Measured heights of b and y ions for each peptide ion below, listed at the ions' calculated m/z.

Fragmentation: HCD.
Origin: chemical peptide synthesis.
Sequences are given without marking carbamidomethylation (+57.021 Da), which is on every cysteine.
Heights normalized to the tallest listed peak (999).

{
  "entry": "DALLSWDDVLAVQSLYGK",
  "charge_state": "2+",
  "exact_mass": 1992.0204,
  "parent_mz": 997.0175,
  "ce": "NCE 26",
  "mz_array": [300.155, 978.562, 865.478, 1580.796, 1307.684, 695.372, 794.441, 1493.763, 413.239, 500.271, 367.198, 204.134, 567.314, 1015.473, 1128.557, 1192.657, 847.443, 1077.630, 480.282, 187.071, 916.405, 1199.594, 1298.663, 903.985, 801.378, 686.351, 147.113],
  "intensity_array": [999, 622, 592, 470, 420, 375, 374, 338, 291, 258, 255, 231, 229, 188, 169, 140, 122, 122, 118, 112, 106, 104, 90, 50, 49, 39, 21],
  "label": ["b3", "y9", "y8", "y14", "y12", "y6", "y7", "y13", "b4", "b5", "y3", "y2", "y5", "b9", "b10", "y11", "y15(2+)", "y10", "y4", "b2", "b8", "b11", "b12", "y16(2+)", "b7", "b6", "y1"]
}

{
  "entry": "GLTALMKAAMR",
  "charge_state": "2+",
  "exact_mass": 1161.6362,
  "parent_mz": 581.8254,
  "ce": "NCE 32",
  "mz_array": [707.369, 496.773, 576.329, 820.453, 448.234, 891.490, 446.249, 992.538, 272.160, 343.198, 171.113, 410.730, 175.119, 456.282, 377.197, 553.315, 354.188, 587.322, 306.159, 786.454, 288.668, 857.491, 988.532, 715.417],
  "intensity_array": [999, 777, 607, 607, 397, 397, 352, 312, 305, 276, 220, 191, 155, 144, 119, 104, 61, 48, 40, 37, 30, 21, 17, 9],
  "label": ["y6", "y9(2+)", "y5", "y7", "y4", "y8", "y8(2+)", "y9", "b3", "b4", "b2", "y7(2+)", "y1", "b5", "y3", "y10(2+)", "y6(2+)", "b6", "y2", "b8", "y5(2+)", "b9", "b10", "b7"]
}

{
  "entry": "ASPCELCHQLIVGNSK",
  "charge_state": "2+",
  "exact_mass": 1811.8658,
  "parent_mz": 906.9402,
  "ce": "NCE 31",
  "mz_array": [827.906, 405.209, 504.278, 1309.603, 1155.594, 617.362, 1196.519, 871.422, 995.563, 1268.678, 1408.671, 779.379, 1083.435, 730.446, 234.145, 858.504, 348.188, 147.113, 658.286, 545.202, 159.076],
  "intensity_array": [999, 313, 227, 155, 138, 122, 109, 107, 99, 80, 78, 74, 70, 65, 40, 40, 35, 32, 29, 26, 23],
  "label": ["y14(2+)", "y4", "y5", "b11", "y10", "y6", "b10", "y15(2+)", "y9", "y11", "b12", "y13(2+)", "b9", "y7", "y2", "y8", "y3", "y1", "b6", "b5", "b2"]
}

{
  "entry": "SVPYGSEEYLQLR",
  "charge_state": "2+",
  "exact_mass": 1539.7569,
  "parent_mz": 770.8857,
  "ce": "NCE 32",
  "mz_array": [677.836, 1094.548, 1257.611, 1354.664, 821.452, 692.409, 1037.526, 950.494, 529.346, 416.262, 175.119, 187.108, 288.203, 629.309, 284.160, 727.370, 519.267, 447.224, 504.245],
  "intensity_array": [999, 987, 432, 274, 209, 207, 189, 152, 113, 107, 102, 79, 67, 53, 23, 5, 5, 3, 2],
  "label": ["y11(2+)", "y9", "y10", "y11", "y6", "y5", "y8", "y7", "y4", "y3", "y1", "b2", "y2", "y10(2+)", "b3", "y12(2+)", "y8(2+)", "b4", "b5"]
}

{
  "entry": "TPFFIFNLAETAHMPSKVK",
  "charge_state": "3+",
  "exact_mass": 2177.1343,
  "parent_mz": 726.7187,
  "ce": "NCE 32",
  "mz_array": [786.914, 558.361, 843.456, 916.990, 199.108, 990.524, 346.176, 713.380, 493.245, 147.113, 826.460, 689.401, 1198.625, 998.545, 1127.588, 897.497, 656.358, 246.181, 606.329, 413.734, 599.816, 867.440, 980.524, 1180.604, 753.397, 499.776, 1311.709, 745.377, 966.987, 564.298],
  "intensity_array": [999, 659, 656, 578, 457, 418, 416, 326, 316, 298, 285, 263, 241, 200, 194, 182, 177, 177, 170, 144, 138, 131, 119, 82, 50, 47, 46, 41, 32, 26],
  "label": ["y14(2+)", "y5", "y15(2+)", "y16(2+)", "b2", "y17(2+)", "b3", "y13(2+)", "b4", "y1", "y7", "y6", "y11", "y9", "y10", "y8", "y12(2+)", "y2", "b5", "y7(2+)", "y11(2+)", "b7", "b8", "b10", "b6", "y9(2+)", "y12", "b13(2+)", "b17(2+)", "y10(2+)"]
}

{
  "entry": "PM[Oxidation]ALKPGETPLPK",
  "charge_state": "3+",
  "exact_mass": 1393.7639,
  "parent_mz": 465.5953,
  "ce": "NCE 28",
  "mz_array": [244.166, 576.310, 419.737, 649.363, 575.845, 519.768, 838.467, 245.095, 471.242, 429.217, 147.113, 741.414, 316.133, 454.302, 557.312, 327.686, 483.785, 555.350, 420.718, 941.476, 540.327, 356.197, 684.393, 840.428, 279.159, 357.250, 227.655],
  "intensity_array": [999, 927, 655, 593, 519, 458, 434, 355, 329, 268, 181, 165, 157, 132, 130, 125, 101, 84, 55, 50, 46, 45, 40, 32, 23, 22, 17],
  "label": ["y2", "b11(2+)", "y8(2+)", "y12(2+)", "y11(2+)", "b10(2+)", "y8", "b2", "b9(2+)", "b4", "y1", "y7", "b3", "y4", "b5", "b6(2+)", "y9(2+)", "y5", "b8(2+)", "b9", "y10(2+)", "b7(2+)", "y6", "b8", "b5(2+)", "y3", "y4(2+)"]
}

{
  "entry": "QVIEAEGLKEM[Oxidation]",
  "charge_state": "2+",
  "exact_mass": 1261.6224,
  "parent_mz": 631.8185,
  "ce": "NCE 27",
  "mz_array": [1035.503, 793.376, 922.419, 593.296, 228.134, 722.339, 423.191, 166.053, 341.218, 518.255, 295.096, 470.261, 536.275, 541.298, 1097.584, 1134.571, 670.341, 727.362, 461.713],
  "intensity_array": [999, 700, 685, 579, 541, 443, 323, 173, 162, 94, 84, 81, 80, 50, 48, 38, 26, 18, 18],
  "label": ["y9", "y7", "y8", "y5", "b2", "y6", "y3", "y1", "b3", "y9(2+)", "y2", "b4", "y4", "b5", "b10", "y10", "b6", "b7", "y8(2+)"]
}

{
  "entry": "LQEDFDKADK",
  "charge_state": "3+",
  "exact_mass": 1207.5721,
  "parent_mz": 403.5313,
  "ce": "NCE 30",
  "mz_array": [147.113, 333.177, 362.187, 576.299, 461.272, 419.701, 262.140, 838.394, 242.150, 723.367, 484.222, 548.251],
  "intensity_array": [999, 705, 579, 576, 465, 401, 388, 341, 323, 321, 166, 95],
  "label": ["y1", "y3", "y6(2+)", "y5", "y4", "y7(2+)", "y2", "y7", "b2", "y6", "y8(2+)", "y9(2+)"]
}

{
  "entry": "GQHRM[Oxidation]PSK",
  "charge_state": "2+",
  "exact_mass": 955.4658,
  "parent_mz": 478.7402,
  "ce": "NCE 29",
  "mz_array": [479.247, 386.200, 147.113, 771.393, 405.687, 331.198, 186.087, 626.283, 450.229, 634.334, 323.146, 313.645, 234.145, 810.368],
  "intensity_array": [999, 217, 146, 122, 109, 105, 102, 98, 94, 82, 72, 50, 22, 18],
  "label": ["b4", "y6(2+)", "y1", "y6", "b7(2+)", "y3", "b2", "b5", "y7(2+)", "y5", "b3", "b5(2+)", "y2", "b7"]
}

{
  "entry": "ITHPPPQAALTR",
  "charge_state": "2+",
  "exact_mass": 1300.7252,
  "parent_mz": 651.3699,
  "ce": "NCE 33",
  "mz_array": [950.542, 475.775, 352.198, 853.489, 427.248, 544.304, 756.436, 378.722, 175.119, 215.139, 1087.601, 594.828],
  "intensity_array": [999, 635, 288, 274, 237, 153, 114, 80, 67, 33, 19, 12],
  "label": ["y9", "y9(2+)", "b3", "y8", "y8(2+)", "y10(2+)", "y7", "y7(2+)", "y1", "b2", "y10", "y11(2+)"]
}

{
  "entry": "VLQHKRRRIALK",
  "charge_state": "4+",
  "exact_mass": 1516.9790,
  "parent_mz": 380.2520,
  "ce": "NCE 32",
  "mz_array": [473.644, 435.949, 589.391, 147.113],
  "intensity_array": [999, 300, 247, 180],
  "label": ["y11(3+)", "y10(3+)", "y9(2+)", "y1"]
}

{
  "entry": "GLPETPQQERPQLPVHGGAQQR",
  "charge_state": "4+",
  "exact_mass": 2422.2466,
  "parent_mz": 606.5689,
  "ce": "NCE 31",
  "mz_array": [642.673, 676.356, 751.721, 616.316, 377.191, 719.370, 963.506, 171.113, 753.375, 475.252, 850.951, 559.295, 1014.030, 617.315, 949.496, 175.119, 610.322, 644.349, 852.443, 1078.551, 851.426, 722.400, 707.699, 498.256, 786.921, 568.788, 567.636, 595.309, 431.236],
  "intensity_array": [999, 932, 631, 381, 350, 317, 195, 122, 115, 79, 76, 73, 67, 66, 60, 60, 55, 55, 45, 44, 41, 40, 31, 29, 27, 23, 23, 22, 17],
  "label": ["y17(3+)", "y18(3+)", "y20(3+)", "y6", "y7(2+)", "y19(3+)", "y17(2+)", "b2", "y7", "y9(2+)", "y15(2+)", "y5", "y18(2+)", "b11(2+)", "y9", "y1", "y16(3+)", "y12(2+)", "y8", "y19(2+)", "b8", "y13(2+)", "b20(3+)", "b5", "y14(2+)", "b10(2+)", "y15(3+)", "b6", "y3"]
}

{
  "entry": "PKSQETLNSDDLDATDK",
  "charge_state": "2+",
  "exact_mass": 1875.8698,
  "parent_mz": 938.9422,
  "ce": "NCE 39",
  "mz_array": [226.155, 262.140, 434.225, 363.187, 147.113, 549.251, 662.336, 313.187, 979.421, 777.362, 1093.464, 784.420, 570.288, 1206.548, 1307.596, 671.336, 892.389, 441.246, 1215.549, 608.278, 898.463, 654.302, 985.495, 1651.729, 1100.522],
  "intensity_array": [999, 790, 708, 559, 546, 426, 308, 241, 232, 189, 154, 138, 103, 101, 92, 87, 85, 80, 68, 66, 56, 41, 37, 31, 31],
  "label": ["b2", "y2", "y4", "y3", "y1", "y5", "y6", "b3", "y9", "y7", "y10", "b7", "b5", "y11", "y12", "b6", "y8", "b4", "b11", "b11(2+)", "b8", "y12(2+)", "b9", "y15", "b10"]
}

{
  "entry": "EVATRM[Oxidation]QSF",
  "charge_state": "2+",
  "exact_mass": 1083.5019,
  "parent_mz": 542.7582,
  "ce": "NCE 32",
  "mz_array": [856.398, 166.086, 785.361, 253.118, 229.118, 684.313, 832.398, 428.703, 704.340, 919.430, 557.304, 300.155, 955.467, 528.212, 381.177, 460.219, 478.237, 401.203, 393.184],
  "intensity_array": [999, 467, 338, 314, 286, 157, 108, 83, 73, 59, 43, 36, 24, 21, 20, 14, 12, 11, 8],
  "label": ["y7", "y1", "y6", "y2", "b2", "y5", "b7", "y7(2+)", "b6", "b8", "b5", "b3", "y8", "y4", "y3", "b8(2+)", "y8(2+)", "b4", "y6(2+)"]
}